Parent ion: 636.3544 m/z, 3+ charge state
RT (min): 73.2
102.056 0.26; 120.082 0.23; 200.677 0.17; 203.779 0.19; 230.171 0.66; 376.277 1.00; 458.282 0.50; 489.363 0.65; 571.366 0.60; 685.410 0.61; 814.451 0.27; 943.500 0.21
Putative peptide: (+229.16)-DIINEEEAQFLK(+229.16) [99%]
PTMs: a TMT 6/10/11-plex tag on the N-terminus and a TMT 6/10/11-plex tag on K12
Formula: C80[13C]8H141N17[15N]2O27
Theoretical neutral mass: 1906.0453 Da
Explained intensity: 93%
Bond coverage: 7 of 11
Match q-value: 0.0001
Residues whose order the peaks leave open: D1-I2, E7-F10
Peak labels: 102.056: immonium E; 120.082: immonium F; 230.171: cleaved tag; 376.277: y1; 458.282: b2; 489.363: y2; 571.366: b3; 685.410: b4; 814.451: b5; 943.500: b6

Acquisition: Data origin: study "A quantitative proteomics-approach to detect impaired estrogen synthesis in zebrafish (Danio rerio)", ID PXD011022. Biological source: Danio rerio. Sample details: material: testis; time: 21 days exposure. Proteins were proteolysed with trypsin. Which instrument? Q Exactive.